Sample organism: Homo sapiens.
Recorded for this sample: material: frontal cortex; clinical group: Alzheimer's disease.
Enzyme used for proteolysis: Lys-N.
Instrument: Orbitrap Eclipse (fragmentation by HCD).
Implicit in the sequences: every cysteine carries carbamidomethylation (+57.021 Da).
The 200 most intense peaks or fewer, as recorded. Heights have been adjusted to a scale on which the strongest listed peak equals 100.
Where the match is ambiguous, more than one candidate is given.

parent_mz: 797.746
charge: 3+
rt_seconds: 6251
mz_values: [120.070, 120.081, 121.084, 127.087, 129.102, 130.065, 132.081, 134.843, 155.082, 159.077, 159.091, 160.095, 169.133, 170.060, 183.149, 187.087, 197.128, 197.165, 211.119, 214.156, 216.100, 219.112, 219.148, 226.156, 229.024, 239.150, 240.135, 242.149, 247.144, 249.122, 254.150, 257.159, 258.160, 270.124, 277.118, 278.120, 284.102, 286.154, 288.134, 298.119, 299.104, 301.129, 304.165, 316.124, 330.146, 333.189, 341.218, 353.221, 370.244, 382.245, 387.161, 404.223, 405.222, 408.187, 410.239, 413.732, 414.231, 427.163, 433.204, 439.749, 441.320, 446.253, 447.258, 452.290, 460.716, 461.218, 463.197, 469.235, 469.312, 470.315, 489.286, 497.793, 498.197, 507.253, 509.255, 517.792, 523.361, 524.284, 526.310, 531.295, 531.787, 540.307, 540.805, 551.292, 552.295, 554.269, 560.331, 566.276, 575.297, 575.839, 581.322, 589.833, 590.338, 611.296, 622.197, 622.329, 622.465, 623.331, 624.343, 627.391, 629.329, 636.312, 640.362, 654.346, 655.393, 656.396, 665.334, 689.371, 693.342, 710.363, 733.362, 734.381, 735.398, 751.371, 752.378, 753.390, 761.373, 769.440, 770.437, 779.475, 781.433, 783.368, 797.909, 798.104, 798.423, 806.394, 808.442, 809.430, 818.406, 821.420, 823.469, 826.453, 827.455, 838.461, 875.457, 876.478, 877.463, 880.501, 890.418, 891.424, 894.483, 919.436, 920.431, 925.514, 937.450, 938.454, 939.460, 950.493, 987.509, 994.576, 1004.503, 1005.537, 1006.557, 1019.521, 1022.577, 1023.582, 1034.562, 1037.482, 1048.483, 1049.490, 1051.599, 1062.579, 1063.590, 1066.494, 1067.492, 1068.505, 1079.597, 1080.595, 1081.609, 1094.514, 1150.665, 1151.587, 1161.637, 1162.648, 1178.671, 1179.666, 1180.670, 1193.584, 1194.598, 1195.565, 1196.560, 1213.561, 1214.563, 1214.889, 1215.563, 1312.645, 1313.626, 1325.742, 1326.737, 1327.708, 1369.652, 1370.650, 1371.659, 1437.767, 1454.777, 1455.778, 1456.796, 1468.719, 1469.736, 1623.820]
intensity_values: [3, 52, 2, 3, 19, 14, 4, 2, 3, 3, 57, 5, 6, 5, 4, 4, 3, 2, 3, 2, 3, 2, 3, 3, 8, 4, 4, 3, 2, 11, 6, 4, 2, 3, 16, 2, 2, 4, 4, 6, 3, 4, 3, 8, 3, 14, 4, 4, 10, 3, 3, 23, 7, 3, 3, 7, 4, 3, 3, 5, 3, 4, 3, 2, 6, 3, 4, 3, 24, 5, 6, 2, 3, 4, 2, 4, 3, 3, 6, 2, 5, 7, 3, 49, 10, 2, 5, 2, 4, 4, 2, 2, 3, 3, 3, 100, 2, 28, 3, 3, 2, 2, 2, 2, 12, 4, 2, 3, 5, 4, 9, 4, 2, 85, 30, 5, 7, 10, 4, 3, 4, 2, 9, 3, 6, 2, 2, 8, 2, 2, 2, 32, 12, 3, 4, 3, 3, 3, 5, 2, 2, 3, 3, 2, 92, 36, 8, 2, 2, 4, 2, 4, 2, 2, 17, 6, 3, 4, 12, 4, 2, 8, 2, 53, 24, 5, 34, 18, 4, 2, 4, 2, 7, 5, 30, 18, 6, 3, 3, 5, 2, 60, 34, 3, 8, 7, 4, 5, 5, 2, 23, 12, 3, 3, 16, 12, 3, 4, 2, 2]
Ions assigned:
mz,ion
333.189,y3 +RGT
404.223,y4 +A
551.292,y5 +F
622.329,y6 +A
751.371,y7 +E
937.450,y8 +W
1066.494,y9 +E
1213.561,y10 +F
1369.652,y12 +GV
1468.719,y13 +V
257.159,b2 +KQ
370.244,b3 +I
469.312,b4 +V
655.393,b5 +W
769.440,b6 +N
826.453,b7 +G
413.732,b7(2+)
1022.577,b9 +PV
1079.597,b10 +G
540.307,b10(2+)
1178.671,b11 +V
589.833,b11(2+)
1325.742,b12 +F
1454.777,b13 +E
159.077,y2-H2O
733.362,y7-H2O
919.436,y8-H2O
460.716,y8-NH3(2+)
1048.483,y9-H2O
239.150,b2-H2O
240.135,b2-NH3
120.081,b2-H2O(2+)
353.221,b3-NH3
452.290,b4-NH3
226.156,b4-H2O(2+)
808.442,b7-H2O
809.430,b7-NH3
1062.579,b10-NH3
531.295,b10-H2O(2+)
531.787,b10-NH3(2+)
1161.637,b11-NH3
581.322,b11-NH3(2+)
1623.820,b14-NH3
441.320,a4
994.576,a9
1051.599,a10
1150.665,a11
127.087,internal-GP-CO
155.082,internal-GP
169.133,internal-PV-CO
197.128,internal-PV
214.156,internal-QI-CO
219.112,internal-AF
219.148,internal-VF-CO
242.149,internal-QI
247.144,internal-VF
249.122,internal-FE-CO
254.150,internal-GPV
258.160,internal-VW-CO
277.118,internal-FE
286.154,internal-VW
301.129,internal-WN
304.165,internal-GVF
341.218,internal-QIV
433.204,internal-GVFE
446.253,internal-AFAR
463.197,internal-FEW
629.329,internal-PVGVFE
159.091,imm(W)
160.095,imm(W) 13C
278.120,internal-FE 13C
414.231,b7(2+) 13C
461.218,y8-NH3(2+) 13C
470.315,b4 13C
540.805,b10(2+) 13C
552.295,y5 13C
590.338,b11(2+) 13C
623.331,y6 13C
656.396,b5 13C
752.378,y7 13C
770.437,b6 13C
827.455,b7 13C
920.431,y8-H2O 13C
938.454,y8 13C
939.460,y8 13C2
1023.582,b9 13C
1049.490,y9-H2O 13C
1063.590,b10-NH3 13C
1067.492,y9 13C
1080.595,b10 13C
1162.648,b11-NH3 13C
1179.666,b11 13C
1180.670,b11 13C2
1214.563,y10 13C
1215.563,y10 13C2
1326.737,b12 13C
1370.650,y12 13C
1371.659,y12 13C2
1455.778,b13 13C
Plausible peptides:
1) KQIVWNGPVGVFEWEAFARGT (99%)
Modified residues: none; Molecular formula: C113H163N29O29; Monoisotopic mass: 2390.2172 Da; Matched intensity: 78%; Bond coverage: 17 of 20; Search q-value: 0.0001; Protein: Phosphoglycerate kinase 1 (PGK1, P00558); Protein positions: 332-352; Taxon: Homo sapiens